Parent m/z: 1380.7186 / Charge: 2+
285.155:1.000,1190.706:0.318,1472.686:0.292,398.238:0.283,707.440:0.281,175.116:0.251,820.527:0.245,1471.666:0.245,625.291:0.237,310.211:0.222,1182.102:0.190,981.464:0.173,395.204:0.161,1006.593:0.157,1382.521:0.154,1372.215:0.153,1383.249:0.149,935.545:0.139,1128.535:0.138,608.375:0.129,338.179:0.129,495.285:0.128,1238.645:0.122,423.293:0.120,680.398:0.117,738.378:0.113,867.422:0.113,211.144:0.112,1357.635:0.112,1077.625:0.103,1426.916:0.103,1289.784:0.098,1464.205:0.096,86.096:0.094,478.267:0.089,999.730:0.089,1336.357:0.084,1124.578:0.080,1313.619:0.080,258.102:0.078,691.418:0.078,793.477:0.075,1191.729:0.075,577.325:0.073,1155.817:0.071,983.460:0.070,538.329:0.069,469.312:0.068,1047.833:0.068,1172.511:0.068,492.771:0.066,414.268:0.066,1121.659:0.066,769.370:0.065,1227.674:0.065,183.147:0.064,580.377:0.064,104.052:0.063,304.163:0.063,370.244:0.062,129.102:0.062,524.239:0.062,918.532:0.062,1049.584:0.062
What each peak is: {"175.116": "y1 +R", "338.179": "y2 +Y", "395.204": "y3 +G", "524.239": "y4 +E", "625.291": "y5 +T", "738.378": "y6 +L", "867.422": "y7 +E", "981.464": "y8 +N", "1128.535": "y9 +F", "1471.666": "y12 +DDL", "1182.102": "y21++", "1238.645": "y22++ +L", "285.155": "b3 +NGI", "398.238": "b4 +L", "495.285": "b5 +P", "608.375": "b6 +I", "707.440": "b7 +V", "820.527": "b8 +L", "935.545": "b9 +D", "1006.593": "b10 +A", "1077.625": "b11 +A", "1190.706": "b12 +I", "1289.784": "b13 +V", "1124.578": "y20-H2O++", "478.267": "b5-NH3", "918.532": "b9-NH3", "370.244": "a4", "580.377": "a6", "1372.215": "precursor-NH3++", "183.147": "internal-LP-CO", "211.144": "internal-LP", "310.211": "internal-PIV", "423.293": "internal-LPIV", "86.096": "Imm-L/I"}
Putative IDs:
1. NGILPIVLDAAIVDDLFNELTEGYR: very high, 99%
Chemical formula: C125H198N30O40
Theoretical neutral mass: 2759.4382 Da
Error: -5.6 ppm
Cleavages seen: 20 of 24
Source protein: 3-isopropylmalate dehydratase small subunit (leuD, G4SVV5)
Precursor neutral mass: 2759.423 Da
Order not shown by the fragments: N1-I3, D14-L16

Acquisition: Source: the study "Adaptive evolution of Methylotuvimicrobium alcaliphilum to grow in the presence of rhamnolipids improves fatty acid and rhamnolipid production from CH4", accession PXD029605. The biological material was derived from Methylotuvimicrobium alcaliphilum 20Z. Batch cultures in 10 ml Pi medium (3% NaCl) under methane:air at 30°C; cells harvested at 24 and 48 h, stored at −80°C; whole-proteome digestion and LC-MS/MS per published protocol; label-free NSAF quantification. Recorded for this sample: material: cells; medium: Pi medium with methane. Peptides were produced with trypsin as the protease. Instrument = 6550 iFunnel Q-TOF LC/MS.